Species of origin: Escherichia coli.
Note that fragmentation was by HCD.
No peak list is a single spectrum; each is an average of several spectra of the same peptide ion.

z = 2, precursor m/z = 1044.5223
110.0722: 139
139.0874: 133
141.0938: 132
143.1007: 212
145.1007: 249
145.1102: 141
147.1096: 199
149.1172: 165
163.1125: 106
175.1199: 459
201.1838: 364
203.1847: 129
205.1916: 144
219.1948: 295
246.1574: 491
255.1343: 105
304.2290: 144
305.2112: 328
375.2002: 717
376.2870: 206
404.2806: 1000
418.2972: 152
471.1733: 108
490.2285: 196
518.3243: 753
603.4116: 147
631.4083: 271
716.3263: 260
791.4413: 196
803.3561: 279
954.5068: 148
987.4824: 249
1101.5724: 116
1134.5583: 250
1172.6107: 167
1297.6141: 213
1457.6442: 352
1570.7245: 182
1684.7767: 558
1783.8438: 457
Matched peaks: y1+ at 175.1199, y2+ at 246.1574, y3+ at 375.2002, y4+ at 490.2285, y6+ at 716.3263, y7+ at 803.3561, y9+ at 987.4824, y10+ at 1134.5583, y11+ at 1297.6141, y12+ at 1457.6442, y13+ at 1570.7245, y14+ at 1684.7767, b1+ at 404.2806, b2+ at 518.3243, b3+ at 631.4083, b4+ at 791.4413, b5+ at 954.5068, b6+ at 1101.5724, b7+ at 1172.6107, a1+ at 376.2870, a3+ at 603.4116, int(C[+57.0215]YF) at 471.1733, tag ion at 305.2112
Hits:
* [+304.2054]-VNIC[+57.0215]YFALSPEDEAR: confident
Explained intensity: 70%
Cleavages seen: 13 of 14
From protein: Penicillin-binding protein activator LpoA (lpoA, P45464)
Location: 417-431
Order not shown by the fragments: P10-E11